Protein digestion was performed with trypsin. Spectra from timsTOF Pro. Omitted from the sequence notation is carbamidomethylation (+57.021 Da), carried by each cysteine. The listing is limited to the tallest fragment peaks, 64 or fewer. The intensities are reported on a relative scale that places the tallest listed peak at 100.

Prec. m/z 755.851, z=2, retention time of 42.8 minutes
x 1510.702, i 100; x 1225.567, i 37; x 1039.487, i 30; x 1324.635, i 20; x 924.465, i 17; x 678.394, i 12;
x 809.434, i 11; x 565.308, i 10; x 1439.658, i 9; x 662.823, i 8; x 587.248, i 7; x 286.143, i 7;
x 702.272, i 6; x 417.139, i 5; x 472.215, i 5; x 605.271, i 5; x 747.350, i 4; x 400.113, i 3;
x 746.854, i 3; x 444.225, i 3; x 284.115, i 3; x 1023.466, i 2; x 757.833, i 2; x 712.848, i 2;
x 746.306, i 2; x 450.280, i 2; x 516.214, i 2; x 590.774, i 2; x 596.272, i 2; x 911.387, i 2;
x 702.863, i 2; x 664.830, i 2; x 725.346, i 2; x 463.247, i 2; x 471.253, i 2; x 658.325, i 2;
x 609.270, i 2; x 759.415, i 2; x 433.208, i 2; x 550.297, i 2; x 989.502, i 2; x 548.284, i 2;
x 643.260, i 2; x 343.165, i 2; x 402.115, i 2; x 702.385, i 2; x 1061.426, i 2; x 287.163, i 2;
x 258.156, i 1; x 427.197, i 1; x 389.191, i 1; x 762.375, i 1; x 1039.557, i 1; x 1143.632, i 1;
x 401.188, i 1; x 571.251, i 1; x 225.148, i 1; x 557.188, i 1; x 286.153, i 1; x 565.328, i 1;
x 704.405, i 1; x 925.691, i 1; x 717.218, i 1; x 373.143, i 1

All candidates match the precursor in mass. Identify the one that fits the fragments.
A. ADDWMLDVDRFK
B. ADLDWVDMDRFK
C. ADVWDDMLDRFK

The peptide is ADVWDDMLDRFK (C). Matched b and y ions by option: 7 for A, 7 for B and 16 for C.

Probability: 0.99
Fragment matches:
- b3, 286.143
- internal VW, 286.153
- internal WDD, 417.139
- a4, 444.225
- y3, 450.280
- b4, 472.215
- y4-NH3, 548.284
- y4, 565.308
- b5, 587.248
- b10^2, 609.270
- y10^2, 662.823
- y5, 678.394
- b6, 702.272
- precursor-H2O^2, 746.854
- precursor-NH3^2, 747.350
- y6, 809.434
- y7, 924.465
- y8, 1039.487
- b9, 1061.426
- y9, 1225.567
- y10, 1324.635
- y11, 1439.658
- precursor, 1510.702